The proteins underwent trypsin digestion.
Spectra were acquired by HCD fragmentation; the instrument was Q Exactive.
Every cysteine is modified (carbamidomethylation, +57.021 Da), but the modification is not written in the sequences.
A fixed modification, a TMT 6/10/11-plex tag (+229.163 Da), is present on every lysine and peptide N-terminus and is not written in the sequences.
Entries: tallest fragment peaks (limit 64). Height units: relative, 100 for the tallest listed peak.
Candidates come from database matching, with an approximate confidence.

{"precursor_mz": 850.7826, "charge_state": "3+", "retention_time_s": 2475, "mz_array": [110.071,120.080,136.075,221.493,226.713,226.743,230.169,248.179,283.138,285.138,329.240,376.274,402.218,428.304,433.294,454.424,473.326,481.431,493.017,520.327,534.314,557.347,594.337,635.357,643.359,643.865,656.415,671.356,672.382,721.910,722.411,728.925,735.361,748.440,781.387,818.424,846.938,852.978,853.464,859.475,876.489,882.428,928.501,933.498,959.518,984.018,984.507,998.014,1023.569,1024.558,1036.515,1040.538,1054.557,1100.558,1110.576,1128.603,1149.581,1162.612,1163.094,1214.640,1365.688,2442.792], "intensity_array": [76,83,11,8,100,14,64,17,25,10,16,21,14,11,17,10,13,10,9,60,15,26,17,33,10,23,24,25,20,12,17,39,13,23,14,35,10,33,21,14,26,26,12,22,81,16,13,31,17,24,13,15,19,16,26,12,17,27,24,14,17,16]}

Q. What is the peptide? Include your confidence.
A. GDSM(+15.99)VFPQGLLHFQLN(+0.98)SGK (almost certain, 99%)

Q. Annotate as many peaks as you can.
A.
120.080,immonium F
110.071,immonium H
230.169,intact tag
520.327,y3
818.424,b6-CH4SO
635.357,y4
882.428,b6
876.489,y6
671.356,b5-CH4SO
283.138,PQG internal
748.440,y5
376.274,y1
722.411,y11++
433.294,y2
1023.569,y7
1100.558,b9-CH4SO
859.475,y6-NH3
402.218,b2
735.361,b5